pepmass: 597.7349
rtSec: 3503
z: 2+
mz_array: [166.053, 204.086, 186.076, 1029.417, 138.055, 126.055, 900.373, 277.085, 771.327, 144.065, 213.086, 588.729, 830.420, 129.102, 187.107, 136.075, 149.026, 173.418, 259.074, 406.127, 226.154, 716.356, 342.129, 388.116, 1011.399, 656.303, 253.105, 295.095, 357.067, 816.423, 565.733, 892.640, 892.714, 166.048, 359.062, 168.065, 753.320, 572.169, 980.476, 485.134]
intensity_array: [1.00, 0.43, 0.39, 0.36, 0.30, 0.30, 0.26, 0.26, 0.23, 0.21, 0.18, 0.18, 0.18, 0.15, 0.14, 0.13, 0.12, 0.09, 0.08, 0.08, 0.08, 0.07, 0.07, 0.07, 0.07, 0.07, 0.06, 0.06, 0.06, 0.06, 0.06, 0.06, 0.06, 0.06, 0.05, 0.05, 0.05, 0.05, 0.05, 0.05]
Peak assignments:
- y1, 166.053
- y2, 295.095
- b2, 226.154
- b5, 656.303
- b6, 771.327
- b7, 900.373
- b8, 1029.417
- y2-18, 277.085
- y3-18, 406.127
- b6-18, 753.320
- b8-18, 1011.399
- prec-64^2+, 565.733
- prec-18^2+, 588.729
- int. PED, 342.129
Proposed sequence: KPEDWDEEM[Oxidation] - high, 99%
Chemical formula: C50H71N11O21S; Explained intensity: 45%; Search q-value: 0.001; From protein: Calreticulin (CALR, P27797); Location: 249-257; Observed mass: 1193.455 Da; Termini: one end was not made by the enzyme; Order taken from the database: K1-P2, E3-W5

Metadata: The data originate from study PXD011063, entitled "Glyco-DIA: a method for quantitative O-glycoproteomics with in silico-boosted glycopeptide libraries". Species of origin: Homo sapiens. The proteins underwent trypsin digestion. Acquisition details: instrument Orbitrap Fusion, fragmentation HCD.